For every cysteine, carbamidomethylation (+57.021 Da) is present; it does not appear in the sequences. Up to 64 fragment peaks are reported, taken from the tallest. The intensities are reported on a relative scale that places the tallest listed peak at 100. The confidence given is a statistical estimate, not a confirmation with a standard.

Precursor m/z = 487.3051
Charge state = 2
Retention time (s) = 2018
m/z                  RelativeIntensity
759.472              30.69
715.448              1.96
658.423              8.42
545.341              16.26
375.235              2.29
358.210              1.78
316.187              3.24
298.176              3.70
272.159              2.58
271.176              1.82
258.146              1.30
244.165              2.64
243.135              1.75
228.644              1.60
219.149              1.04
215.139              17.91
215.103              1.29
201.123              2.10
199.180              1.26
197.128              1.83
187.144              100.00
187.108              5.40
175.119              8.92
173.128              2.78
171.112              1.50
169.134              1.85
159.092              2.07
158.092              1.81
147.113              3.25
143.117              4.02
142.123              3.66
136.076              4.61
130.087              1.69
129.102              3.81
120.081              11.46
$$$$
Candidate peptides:
#1 TITLGLSLR, very strong, 99%
PTMs: none | Elemental formula: C43H80N12O13 | Intensity explained: 81% | Cleavages seen: 5 of 8 | Precursor neutral mass: 972.596 Da
Marked peaks:
187.14,a2
759.47,y7
215.14,b2
545.34,y5
175.12,y1
658.42,y6
143.12,internal-LG-CO
298.18,b3-H2O
316.19,b3
173.13,internal-LS-CO
272.16,internal-TLG
375.24,y3
201.12,internal-LS
197.13,b2-H2O
271.18,y2-NH3
158.09,y1-NH3
358.21,y3-NH3
171.11,internal-LG
258.15,internal-GLS

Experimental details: For digestion, trypsin was used. Instrument used: Q Exactive HF. Fragmentation used: HCD.